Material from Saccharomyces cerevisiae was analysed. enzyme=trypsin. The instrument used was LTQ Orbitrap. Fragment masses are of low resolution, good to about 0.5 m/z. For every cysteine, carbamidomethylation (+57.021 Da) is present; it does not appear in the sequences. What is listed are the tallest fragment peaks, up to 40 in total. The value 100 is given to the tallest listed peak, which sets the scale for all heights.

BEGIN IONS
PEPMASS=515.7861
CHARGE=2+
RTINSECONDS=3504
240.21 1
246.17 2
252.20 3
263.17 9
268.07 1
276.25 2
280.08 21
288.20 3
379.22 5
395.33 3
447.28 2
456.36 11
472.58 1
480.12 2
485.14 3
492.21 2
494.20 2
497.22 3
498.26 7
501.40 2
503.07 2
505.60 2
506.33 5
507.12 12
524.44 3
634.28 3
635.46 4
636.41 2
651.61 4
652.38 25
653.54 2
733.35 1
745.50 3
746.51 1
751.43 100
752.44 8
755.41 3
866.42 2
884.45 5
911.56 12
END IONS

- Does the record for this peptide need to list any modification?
  Yes (a SILAC label on K1 and a SILAC label on K8).

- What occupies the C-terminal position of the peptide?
  K, lysine.

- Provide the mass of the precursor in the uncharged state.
  1029.558 Da, calculated as (m/z − 1.00728) × 2.

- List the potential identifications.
  K(+4.03)FDEQEVK(+4.03) (0.98)

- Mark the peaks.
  {"252.20": "a2", "263.17": "b2-NH3", "280.08": "b2", "379.22": "y3", "395.33": "b3", "506.33": "b4-H2O", "524.44": "b4", "634.28": "b5-H2O", "635.46": "b5-NH3", "652.38": "b5", "653.54": "b5 isotope", "751.43": "y6", "752.44": "y6 isotope"}

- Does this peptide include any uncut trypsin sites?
  Zero.